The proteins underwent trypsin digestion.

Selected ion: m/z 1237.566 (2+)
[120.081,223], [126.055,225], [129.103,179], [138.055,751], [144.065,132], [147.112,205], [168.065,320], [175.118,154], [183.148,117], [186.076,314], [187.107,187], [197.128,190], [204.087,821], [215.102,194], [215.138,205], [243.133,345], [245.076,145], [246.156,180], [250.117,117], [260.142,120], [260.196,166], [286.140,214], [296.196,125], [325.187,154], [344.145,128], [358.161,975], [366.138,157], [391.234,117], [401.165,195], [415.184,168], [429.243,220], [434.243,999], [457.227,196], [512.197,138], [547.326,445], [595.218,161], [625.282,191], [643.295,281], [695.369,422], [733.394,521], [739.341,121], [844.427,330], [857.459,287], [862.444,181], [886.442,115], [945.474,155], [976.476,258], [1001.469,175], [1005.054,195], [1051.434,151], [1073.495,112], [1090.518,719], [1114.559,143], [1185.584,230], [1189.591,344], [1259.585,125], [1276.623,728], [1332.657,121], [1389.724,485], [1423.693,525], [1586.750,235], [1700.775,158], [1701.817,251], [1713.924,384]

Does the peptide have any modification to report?
Yes. To report: propionamide on C19.

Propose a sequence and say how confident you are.
1. LEDVADMNYFSVNNEGEIC[Propionamide]IK, probability 0.90

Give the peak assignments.
147.112 -> y1, 260.196 -> y2, 434.243 -> y3, 547.326 -> y4, 733.394 -> y6, 862.444 -> y7, 976.476 -> y8, 1090.518 -> y9, 1189.591 -> y10, 1276.623 -> y11, 1423.693 -> y12, 1586.750 -> y13, 1700.775 -> y14, 243.133 -> b2, 358.161 -> b3, 457.227 -> b4, 643.295 -> b6, 1051.434 -> b9, 129.103 -> y1-H2O, 844.427 -> y7-H2O, 1073.495 -> y9-NH3, 1259.585 -> y11-NH3, 625.282 -> b6-H2O, 215.138 -> a2, 187.107 -> int SV, 215.102 -> int DV, 245.076 -> int ED, 286.140 -> int DVA, 344.145 -> int EDV, 401.165 -> int DVAD, 415.184 -> int EDVA, 120.081 -> F immonium

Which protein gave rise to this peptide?
Long-chain-fatty-acid--CoA ligase 5 (Acsl5, Q8JZR0), residues 476 to 496.